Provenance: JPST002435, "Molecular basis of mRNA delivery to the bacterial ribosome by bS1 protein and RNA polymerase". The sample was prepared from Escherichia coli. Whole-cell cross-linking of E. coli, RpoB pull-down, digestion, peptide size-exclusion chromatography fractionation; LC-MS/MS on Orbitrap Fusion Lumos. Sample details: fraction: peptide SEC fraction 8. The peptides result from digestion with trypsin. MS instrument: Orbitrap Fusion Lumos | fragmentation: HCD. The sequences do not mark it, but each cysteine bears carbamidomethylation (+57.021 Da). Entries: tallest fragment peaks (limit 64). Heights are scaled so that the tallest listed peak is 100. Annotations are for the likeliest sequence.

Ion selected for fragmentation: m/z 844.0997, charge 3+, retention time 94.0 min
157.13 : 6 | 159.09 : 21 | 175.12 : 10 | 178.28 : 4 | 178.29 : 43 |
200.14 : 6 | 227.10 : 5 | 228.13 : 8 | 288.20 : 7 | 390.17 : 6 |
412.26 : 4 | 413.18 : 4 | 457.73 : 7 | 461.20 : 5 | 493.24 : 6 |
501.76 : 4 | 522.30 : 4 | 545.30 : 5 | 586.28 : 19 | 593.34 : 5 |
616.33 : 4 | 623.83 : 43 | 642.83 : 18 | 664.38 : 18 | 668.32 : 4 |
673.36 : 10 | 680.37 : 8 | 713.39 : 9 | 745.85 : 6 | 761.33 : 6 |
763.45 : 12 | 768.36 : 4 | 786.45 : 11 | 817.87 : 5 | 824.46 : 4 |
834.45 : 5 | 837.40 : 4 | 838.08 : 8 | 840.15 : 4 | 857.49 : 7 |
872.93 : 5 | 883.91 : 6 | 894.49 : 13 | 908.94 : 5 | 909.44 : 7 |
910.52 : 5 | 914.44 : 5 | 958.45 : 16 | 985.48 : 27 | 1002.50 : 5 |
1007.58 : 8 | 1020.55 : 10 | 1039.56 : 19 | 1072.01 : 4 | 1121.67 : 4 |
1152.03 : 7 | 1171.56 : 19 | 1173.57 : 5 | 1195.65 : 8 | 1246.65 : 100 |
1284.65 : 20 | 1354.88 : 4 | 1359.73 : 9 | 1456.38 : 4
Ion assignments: y(1) = 175.12; y(2) = 288.20; y(4) = 545.30; y(5) = 673.36; y(6) = 786.45; y(7) = 857.49; y(8) = 1020.55; y(10) = 1246.65; y(10)^2+ = 623.83; y(11) = 1359.73; y(11)^2+ = 680.37; y(17)^2+ = 1002.50; b(2) = 228.13; b(4) = 412.26; b(9) = 914.44; b(10) = 985.48; b(11) = 1171.56; b(12) = 1284.65; a(2) = 200.14; internal PE = 227.10; internal PEY = 390.17; internal PEYA = 461.20; Imm-W = 159.09
Candidates:
* QVALDGCGIAWLPEYAIQQEIR (98%)
Precursor error: +3.4 ppm
Share of listed intensity explained: 51%
From protein: HTH domain-truncated transcriptional regulator QseD (qseD, Q8X487)
Order not shown by the fragments: Q1-V2, A3-L4, G6-I9, P13-E14, Q19-E20